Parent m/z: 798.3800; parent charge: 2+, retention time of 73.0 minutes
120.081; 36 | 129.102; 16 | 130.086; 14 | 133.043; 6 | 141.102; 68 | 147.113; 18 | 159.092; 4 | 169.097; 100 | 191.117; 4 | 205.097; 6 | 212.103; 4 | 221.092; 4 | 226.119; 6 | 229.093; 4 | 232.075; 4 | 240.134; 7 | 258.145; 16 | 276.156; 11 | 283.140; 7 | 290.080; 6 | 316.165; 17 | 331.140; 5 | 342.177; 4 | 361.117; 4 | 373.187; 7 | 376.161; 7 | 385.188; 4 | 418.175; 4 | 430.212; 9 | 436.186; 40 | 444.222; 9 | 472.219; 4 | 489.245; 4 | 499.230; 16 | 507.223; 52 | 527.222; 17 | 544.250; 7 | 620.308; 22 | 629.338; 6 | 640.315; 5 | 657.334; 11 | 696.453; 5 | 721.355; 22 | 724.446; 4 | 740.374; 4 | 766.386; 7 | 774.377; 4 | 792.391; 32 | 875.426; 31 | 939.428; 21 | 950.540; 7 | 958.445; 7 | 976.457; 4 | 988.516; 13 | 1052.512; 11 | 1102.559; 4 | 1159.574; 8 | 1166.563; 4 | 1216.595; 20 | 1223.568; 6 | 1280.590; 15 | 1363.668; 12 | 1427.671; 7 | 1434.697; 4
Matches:
  PAFGGNLM(+15.99)ATIAC(+57.02)EK (0.99)
PTMs: oxidation on M8 and carbamidomethylation on C13 | Chemical formula: C68H110N18O22S2 | Calculated monoisotopic mass: 1594.7483 Da | Mass error: -1.8 ppm | Share of listed intensity explained: 89% | Bonds covered: 13 of 14
Assigned peaks:
120.081  imm F
129.102  y1-H2O
130.086  y1-NH3
133.043  imm C(cam)
141.102  a2
147.113  y1
169.097  b2
205.097  internal FG
229.093  internal GGN
232.075  internal AC(+57.02)
258.145  y2-H2O
276.156  y2
290.080  internal C(+57.02)E
316.165  b3
342.177  internal GGNL
361.117  internal AC(+57.02)E
373.187  b4
376.161  internal FGGN
418.175  y3-H2O
430.212  b5
436.186  y3
507.223  y4
527.222  b6-NH3
544.250  b6
620.308  y5
629.338  a7
640.315  b7-NH3
657.334  b7
721.355  y6
740.374  b8-CH4SO
766.386  prec-CH4SO^2
774.377  y7-H2O
792.391  y7
875.426  y8-CH4SO
939.428  y8
958.445  b10-H2O
976.457  b10
988.516  y9-CH4SO
1052.512  y9
1102.559  y10-CH4SO
1159.574  y11-CH4SO
1166.563  y10
1216.595  y12-CH4SO
1223.568  y11
1280.590  y12
1363.668  y13-CH4SO
1427.671  y13
1434.697  y14-CH4SO

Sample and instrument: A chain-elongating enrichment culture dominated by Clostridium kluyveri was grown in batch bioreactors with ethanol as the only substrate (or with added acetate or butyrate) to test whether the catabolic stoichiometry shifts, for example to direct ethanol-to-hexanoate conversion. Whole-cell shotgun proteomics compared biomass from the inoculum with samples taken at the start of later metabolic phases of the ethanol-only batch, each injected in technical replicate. The sample: organism: Clostridium kluyveri-dominated enrichment culture; material: cell pellet; medium: mineral medium. Proteins were digested with trypsin. Acquired on Q Exactive with HCD.